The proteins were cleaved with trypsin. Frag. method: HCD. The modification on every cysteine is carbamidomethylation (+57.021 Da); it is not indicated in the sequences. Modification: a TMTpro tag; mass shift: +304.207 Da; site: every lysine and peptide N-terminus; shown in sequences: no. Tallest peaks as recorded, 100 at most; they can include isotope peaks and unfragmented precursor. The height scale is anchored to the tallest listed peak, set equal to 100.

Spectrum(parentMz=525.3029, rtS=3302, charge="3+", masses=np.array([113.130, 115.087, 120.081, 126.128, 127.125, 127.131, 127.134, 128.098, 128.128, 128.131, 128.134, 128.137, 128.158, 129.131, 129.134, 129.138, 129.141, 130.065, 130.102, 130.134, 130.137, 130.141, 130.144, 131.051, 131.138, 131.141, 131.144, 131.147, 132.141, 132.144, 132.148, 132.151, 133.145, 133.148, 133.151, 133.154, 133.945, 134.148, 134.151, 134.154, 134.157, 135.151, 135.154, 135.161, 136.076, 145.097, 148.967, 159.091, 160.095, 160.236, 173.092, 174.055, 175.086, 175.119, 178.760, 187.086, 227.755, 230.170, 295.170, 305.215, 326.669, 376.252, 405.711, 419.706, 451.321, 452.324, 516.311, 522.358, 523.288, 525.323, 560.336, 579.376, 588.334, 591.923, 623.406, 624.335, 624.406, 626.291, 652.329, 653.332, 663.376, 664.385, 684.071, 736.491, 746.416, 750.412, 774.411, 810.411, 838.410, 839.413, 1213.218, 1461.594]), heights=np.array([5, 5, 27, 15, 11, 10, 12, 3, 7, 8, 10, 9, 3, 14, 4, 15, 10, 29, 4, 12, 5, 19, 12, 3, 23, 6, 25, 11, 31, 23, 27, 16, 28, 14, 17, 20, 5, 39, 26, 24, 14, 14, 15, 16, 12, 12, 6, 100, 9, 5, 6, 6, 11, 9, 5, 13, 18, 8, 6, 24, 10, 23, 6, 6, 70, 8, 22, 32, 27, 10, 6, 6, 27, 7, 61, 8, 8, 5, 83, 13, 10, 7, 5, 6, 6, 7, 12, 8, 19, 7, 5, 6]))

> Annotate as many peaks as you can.
* 451.32 = y1
* 522.36 = y2
* 623.41 = y3
* 736.49 = y4
* 376.25 = b1
* 523.29 = b2
* 652.33 = b3
* 838.41 = b4
* 588.33 = b3-CH4SO
* 774.41 = b4-CH4SO
* 624.34 = a3
* 810.41 = a4
* 145.10 = int TA-CO
* 173.09 = int TA
* 159.09 = Imm-W
* 305.22 = cleaved tag
* 126.13 = reporter ion
* 127.13 = reporter ion
* 127.13 = reporter ion
* 127.13 = reporter ion
* 128.13 = reporter ion
* 128.13 = reporter ion
* 128.13 = reporter ion
* 128.14 = reporter ion
* 129.13 = reporter ion
* 129.13 = reporter ion
* 129.14 = reporter ion
* 129.14 = reporter ion
* 130.13 = reporter ion
* 130.14 = reporter ion
* 130.14 = reporter ion
* 130.14 = reporter ion
* 131.14 = reporter ion
* 131.14 = reporter ion
* 131.14 = reporter ion
* 131.15 = reporter ion
* 132.14 = reporter ion
* 132.14 = reporter ion
* 132.15 = reporter ion
* 132.15 = reporter ion
* 133.15 = reporter ion
* 133.15 = reporter ion
* 133.15 = reporter ion
* 133.15 = reporter ion
* 134.15 = reporter ion
* 134.15 = reporter ion
* 134.15 = reporter ion
* 134.16 = reporter ion
* 135.15 = reporter ion
* 135.15 = reporter ion
* 135.16 = reporter ion
* 160.10 = Imm-W isotope
* 452.32 = y1 isotope
* 624.41 = y3 isotope
* 653.33 = b3 isotope
* 839.41 = b4 isotope

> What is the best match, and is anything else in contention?
AM(+15.99)EWITAK
How sure: 0.99

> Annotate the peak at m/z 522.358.
m/z 522.358 = y2; the last 2 residues (AK), charge 1+.

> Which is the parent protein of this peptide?
ATP-dependent 6-phosphofructokinase, platelet type (PFKP, Q01813), residues 693 to 700.

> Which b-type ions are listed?
b1, b2, b3 and b4.